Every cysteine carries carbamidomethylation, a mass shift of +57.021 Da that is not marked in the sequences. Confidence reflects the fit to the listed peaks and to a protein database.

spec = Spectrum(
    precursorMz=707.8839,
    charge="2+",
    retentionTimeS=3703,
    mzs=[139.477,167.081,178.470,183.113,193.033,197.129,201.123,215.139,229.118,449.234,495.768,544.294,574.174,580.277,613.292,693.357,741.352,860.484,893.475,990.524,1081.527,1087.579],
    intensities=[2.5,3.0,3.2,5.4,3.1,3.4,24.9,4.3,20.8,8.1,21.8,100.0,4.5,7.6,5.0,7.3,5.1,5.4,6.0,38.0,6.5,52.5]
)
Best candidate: EVVPPSIIMSSQK
Certainty: high
Also possible: none in contention
Mods: none | Elemental formula: C62H107N15O20S | Calculated mass: 1413.7538 Da | Mass error: -0.4 ppm | Intensity explained: 86% | Backbone bonds with an ion: 7 of 12 | Taxon: Mus musculus | Order not fixed by the main ion series: E1-V2, S6-I7, S10-K13
Peak labels:
- VP internal, 197.129
- a2, 201.123
- b2, 229.118
- y4, 449.234
- y9^2, 495.768
- y10^2, 544.294
- y5, 580.277
- y6, 693.357
- y8, 893.475
- y9, 990.524
- y10, 1087.579

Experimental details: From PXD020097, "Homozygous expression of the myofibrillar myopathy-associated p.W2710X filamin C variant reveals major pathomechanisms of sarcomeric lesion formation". The sample was obtained from Mus musculus. Enzymatic digestion was performed using trypsin. Spectrometer: Q Exactive.